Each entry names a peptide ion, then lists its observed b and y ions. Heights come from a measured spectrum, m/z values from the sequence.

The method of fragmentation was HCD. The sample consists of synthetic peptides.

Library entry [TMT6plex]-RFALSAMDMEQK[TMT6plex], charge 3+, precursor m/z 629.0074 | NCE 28
252.671;20 "y2 2+"
317.192;20 "y3 2+"
359.234;20 "b4 2+"
376.276;230 "y1"
382.712;30 "y4 2+"
402.750;40 "b5 2+"
438.269;120 "b6 2+"
503.789;150 "b7 2+"
504.334;270 "y2"
505.746;20 "y6 2+"
561.302;999 "b8 2+"
626.823;210 "b9 2+"
633.377;270 "y3"
691.344;340 "b10 2+"
755.373;80 "b11 2+"
764.417;230 "y4"
875.530;40 "b6"
879.444;90 "y5"
1006.571;20 "b7"
1010.485;20 "y6"
1121.598;50 "b8"
1252.638;20 "b9"

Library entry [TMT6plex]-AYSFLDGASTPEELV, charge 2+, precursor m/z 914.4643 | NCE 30
118.086;100 "y1"
231.170;220 "y2"
301.207;140 "b1"
360.213;130 "y3"
464.271;220 "b2"
551.303;170 "b3"
586.308;979 "y5"
687.356;120 "y6"
698.371;470 "b4"
811.455;599 "b5"
926.482;869 "b6"
983.504;410 "b7"
1054.541;999 "b8"
1141.573;519 "b9"
1242.620;849 "b10"

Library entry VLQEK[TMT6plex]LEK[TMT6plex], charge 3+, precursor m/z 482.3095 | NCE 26
213.160;190 "b2"
341.218;70 "b3"
376.276;300 "y1"
414.263;150 "b5 2+"
470.261;30 "b4"
470.805;40 "b6 2+"
488.334;290 "y4 2+"
505.318;360 "y2"
535.326;20 "b7 2+"
552.855;509 "y5 2+"
616.884;999 "y6 2+"
618.402;290 "y3"
673.426;100 "y7 2+"

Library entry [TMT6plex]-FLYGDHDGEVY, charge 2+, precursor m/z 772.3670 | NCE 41
182.081;20 "y1"
377.239;210 "b1"
481.750;160 "b6 2+"
490.323;260 "b2"
539.264;450 "b7 2+"
567.775;180 "b8 2+"
632.296;30 "b9 2+"
653.386;150 "b3"
710.407;120 "b4"
825.434;999 "b5"
962.493;10 "b6"
1077.520;10 "b7"